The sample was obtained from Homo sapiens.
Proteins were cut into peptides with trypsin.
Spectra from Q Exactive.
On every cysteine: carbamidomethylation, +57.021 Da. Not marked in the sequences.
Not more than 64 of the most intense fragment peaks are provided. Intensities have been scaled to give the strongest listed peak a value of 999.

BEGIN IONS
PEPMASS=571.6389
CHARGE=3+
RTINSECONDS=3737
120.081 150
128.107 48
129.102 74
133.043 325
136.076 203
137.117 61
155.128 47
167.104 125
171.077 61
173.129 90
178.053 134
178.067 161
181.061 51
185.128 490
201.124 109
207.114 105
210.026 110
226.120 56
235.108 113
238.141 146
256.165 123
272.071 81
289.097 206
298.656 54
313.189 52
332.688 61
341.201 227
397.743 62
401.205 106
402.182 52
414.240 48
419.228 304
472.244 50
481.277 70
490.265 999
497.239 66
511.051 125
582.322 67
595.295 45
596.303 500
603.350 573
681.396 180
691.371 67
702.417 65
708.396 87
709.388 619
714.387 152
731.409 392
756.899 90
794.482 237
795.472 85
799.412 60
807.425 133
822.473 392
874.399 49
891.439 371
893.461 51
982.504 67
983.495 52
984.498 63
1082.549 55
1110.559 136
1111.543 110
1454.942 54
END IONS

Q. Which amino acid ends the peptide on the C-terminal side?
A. That is arginine (R).

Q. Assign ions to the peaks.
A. imm C(cam) (133.04) | imm Y (136.08) | a2 (173.13) | y1 (185.13) | b2 (201.12) | internal AY-CO (207.11) | internal AY (235.11) | y2 (256.17) | internal CQ (289.10) | b5 2+ (298.66) | internal QIA (313.19) | internal ICQ (402.18) | y3 (419.23) | b4 (481.28) | y4 (490.27) | internal TNR[Label:13C(6)15N(4)]D (497.24) | b5 (596.30) | y5 (603.35) | a6 (681.40) | b6-H2O (691.37) | b6 (709.39) | y6-NH3 (714.39) | y6 (731.41) | y12 2+ (756.90) | a7 (794.48) | y13 2+ (807.43) | b7 (822.47) | y7 (891.44) | b8 (982.50) | b9 (1110.56)

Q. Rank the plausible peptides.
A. VTNR[Label:13C(6)15N(4)]DIICQIAYAR[Label:13C(6)15N(4)] (prob. 99%)